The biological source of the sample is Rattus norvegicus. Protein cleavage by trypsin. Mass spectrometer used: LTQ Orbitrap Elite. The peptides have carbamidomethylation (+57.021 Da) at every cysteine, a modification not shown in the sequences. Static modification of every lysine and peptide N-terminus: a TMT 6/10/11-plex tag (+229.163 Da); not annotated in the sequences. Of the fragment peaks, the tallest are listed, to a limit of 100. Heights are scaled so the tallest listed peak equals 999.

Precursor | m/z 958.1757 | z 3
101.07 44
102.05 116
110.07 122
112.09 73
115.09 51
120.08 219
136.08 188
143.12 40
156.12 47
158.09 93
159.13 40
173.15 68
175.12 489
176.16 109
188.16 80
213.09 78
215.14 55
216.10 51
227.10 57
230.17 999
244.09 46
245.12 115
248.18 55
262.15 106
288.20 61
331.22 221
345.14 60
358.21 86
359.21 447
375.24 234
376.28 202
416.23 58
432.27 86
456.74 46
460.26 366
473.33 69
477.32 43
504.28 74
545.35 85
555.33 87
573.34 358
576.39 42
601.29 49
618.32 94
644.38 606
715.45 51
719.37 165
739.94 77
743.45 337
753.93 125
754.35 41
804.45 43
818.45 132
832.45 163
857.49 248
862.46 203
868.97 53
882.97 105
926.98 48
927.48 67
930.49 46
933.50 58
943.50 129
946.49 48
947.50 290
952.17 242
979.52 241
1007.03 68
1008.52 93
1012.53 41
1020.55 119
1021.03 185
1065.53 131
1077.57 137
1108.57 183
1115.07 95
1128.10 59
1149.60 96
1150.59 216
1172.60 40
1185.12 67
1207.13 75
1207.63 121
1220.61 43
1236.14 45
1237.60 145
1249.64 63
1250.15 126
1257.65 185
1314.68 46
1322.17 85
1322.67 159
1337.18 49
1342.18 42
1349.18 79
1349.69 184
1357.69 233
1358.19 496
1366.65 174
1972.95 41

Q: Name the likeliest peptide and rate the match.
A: ETLAVNYEKEEEFLTNELSR
Conf.: almost certain
Next best: n/a

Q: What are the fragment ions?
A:
imm. E 102.05
imm. R-NH3 112.09
imm. F 120.08
imm. Y 136.08
y1-NH3 158.09
y1 175.12
int. TL 215.14
int. TN 216.10
whole tag 230.17
int. NE 244.09
y2-NH3 245.12
y2 262.15
a1 331.22
int. TNE 345.14
y3-NH3 358.21
b1 359.21
y3 375.24
a2 432.27
b2 460.26
y4 504.28
a3 545.35
b3-H2O 555.33
b3 573.34
y5-NH3 601.29
y5 618.32
b4 644.38
a5 715.45
y6 719.37
b5 743.45
b9++ 753.93
b10++ 818.45
y7 832.45
b6 857.49
y12++ 862.46
b11++ 882.97
y13++ 926.98
y13++ isotope 927.48
b12++ 947.50
prec-H2O+++ 952.17
y8 979.52
y14++ 1008.52
b13-NH3++ 1012.53
b7 1020.55
b13++ 1021.03
y15++ 1065.53
b14++ 1077.57
y9 1108.57
y16++ 1115.07
b15++ 1128.10
b8 1149.60
y17++ 1150.59
b16++ 1185.12
y18++ 1207.13
y18++ isotope 1207.63
y10 1237.60
b17++ 1249.64
b17++ isotope 1250.15
y19++ 1257.65
b19++ 1349.69
y11 1366.65

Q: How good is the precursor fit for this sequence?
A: Expected m/z 958.1709; deviation +5.0 ppm.

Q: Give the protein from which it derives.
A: Coiled-coil domain containing 6 (Ccdc6, D4AEK9), residues 121 to 140.